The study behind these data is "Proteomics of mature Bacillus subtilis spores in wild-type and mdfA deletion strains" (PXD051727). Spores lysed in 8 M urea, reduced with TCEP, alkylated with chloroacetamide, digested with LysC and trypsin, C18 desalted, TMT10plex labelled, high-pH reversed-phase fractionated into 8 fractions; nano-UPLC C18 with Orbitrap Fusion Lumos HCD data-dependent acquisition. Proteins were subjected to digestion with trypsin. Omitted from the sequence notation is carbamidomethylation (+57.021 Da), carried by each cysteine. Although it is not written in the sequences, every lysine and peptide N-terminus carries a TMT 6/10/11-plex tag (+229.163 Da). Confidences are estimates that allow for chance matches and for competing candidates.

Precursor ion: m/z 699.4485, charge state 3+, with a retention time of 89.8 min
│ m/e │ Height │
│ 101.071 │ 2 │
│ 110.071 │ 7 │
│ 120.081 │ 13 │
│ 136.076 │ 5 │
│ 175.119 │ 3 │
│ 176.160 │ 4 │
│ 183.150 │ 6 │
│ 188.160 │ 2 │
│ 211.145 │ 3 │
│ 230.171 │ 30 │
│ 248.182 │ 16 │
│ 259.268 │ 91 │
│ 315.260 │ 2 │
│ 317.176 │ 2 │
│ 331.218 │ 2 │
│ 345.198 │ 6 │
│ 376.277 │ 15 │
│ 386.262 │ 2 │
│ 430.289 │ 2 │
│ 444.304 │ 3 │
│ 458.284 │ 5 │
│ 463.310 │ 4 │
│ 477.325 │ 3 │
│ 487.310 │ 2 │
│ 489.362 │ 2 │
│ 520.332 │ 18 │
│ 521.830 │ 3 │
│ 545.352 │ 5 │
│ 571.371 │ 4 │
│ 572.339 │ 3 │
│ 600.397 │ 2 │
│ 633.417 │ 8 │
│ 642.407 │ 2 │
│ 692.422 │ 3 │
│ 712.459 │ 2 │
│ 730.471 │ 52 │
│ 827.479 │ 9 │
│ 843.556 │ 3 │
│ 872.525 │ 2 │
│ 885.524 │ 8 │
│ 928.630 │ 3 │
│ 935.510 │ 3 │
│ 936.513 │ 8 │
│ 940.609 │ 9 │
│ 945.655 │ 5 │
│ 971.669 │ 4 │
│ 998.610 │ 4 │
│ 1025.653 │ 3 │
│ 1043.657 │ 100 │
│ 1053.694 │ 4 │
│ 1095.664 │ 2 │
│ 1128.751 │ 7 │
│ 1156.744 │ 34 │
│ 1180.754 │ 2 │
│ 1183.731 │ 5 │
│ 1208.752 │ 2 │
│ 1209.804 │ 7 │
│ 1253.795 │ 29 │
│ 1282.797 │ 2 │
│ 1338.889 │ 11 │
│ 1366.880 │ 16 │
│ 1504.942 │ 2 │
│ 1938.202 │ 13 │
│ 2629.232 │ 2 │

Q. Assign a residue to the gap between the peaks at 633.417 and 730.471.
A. The gap is 97.054, which matches proline (P), residue mass 97.053.

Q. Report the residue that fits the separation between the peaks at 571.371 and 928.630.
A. Peak-to-peak difference 357.259; matches lysine (K) with a TMT 6/10/11-plex tag, residue mass 357.258.

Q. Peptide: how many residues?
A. A total of 13 residues.

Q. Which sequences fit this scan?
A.
1) DLIKDLPIPLGSK | 99%

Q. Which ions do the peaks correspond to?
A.
y1: 376.277
y2: 463.310
y3: 520.332
y4: 633.417
y5: 730.471
y6: 843.556
y7: 940.609
y8: 1053.694
b1: 345.198
b2: 458.284
b3: 571.371
b4: 928.630
b5: 1043.657
b6: 1156.744
b7: 1253.795
b8: 1366.880
y5-H2O: 712.459
b5-H2O: 1025.653
a2: 430.289
a6: 1128.751
a8: 1338.889
internal LP-CO: 183.150
internal LP: 211.145
intact tag: 230.171

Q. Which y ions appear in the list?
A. y1, y2, y3, y4, y5, y6, y7 and y8.

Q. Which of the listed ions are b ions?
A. b1, b2, b3, b4, b5, b6, b7 and b8.

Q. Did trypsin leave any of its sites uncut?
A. Yes; the enzyme missed 1, after K4.

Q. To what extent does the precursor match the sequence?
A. From the calculated m/z, 699.4481, an error of +0.6 ppm follows.